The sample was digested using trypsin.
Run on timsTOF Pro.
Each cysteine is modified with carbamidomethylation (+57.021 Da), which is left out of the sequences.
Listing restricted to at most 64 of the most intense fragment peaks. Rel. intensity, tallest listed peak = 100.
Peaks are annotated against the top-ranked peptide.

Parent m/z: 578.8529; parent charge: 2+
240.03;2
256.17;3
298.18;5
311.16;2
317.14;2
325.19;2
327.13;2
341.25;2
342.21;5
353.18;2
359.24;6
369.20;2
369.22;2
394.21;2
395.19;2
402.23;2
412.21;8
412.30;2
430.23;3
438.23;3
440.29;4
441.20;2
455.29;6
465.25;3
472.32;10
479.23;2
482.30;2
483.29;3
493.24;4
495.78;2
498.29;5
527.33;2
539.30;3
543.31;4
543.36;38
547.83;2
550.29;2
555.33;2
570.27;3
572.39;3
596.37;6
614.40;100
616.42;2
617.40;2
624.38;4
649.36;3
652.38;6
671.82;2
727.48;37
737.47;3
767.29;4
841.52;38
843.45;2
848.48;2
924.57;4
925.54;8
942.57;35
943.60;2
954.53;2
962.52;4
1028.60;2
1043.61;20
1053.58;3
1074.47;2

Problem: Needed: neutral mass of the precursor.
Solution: Result 1155.691 Da; calc: (m/z − 1.00728) × 2.

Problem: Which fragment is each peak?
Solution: 359.24 = y3; 472.32 = y4; 543.36 = y5; 614.40 = y6; 727.48 = y7; 841.52 = y8; 942.57 = y9; 1043.61 = y10; 430.23 = b4; 543.31 = b5; 342.21 = y3-NH3; 455.29 = y4-NH3; 924.57 = y9-H2O; 925.54 = y9-NH3; 298.18 = b3-H2O; 412.21 = b4-H2O; 402.23 = a4; 256.17 = IAA internal; 317.14 = TTN internal

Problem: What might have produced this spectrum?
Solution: ITTNIAALALR (99%)

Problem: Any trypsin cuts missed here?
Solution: None.

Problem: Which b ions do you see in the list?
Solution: b4 and b5.

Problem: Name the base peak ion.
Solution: m/z 614.40 corresponds to y6, i.e. the last 6 residues (AALALR), charge 1+.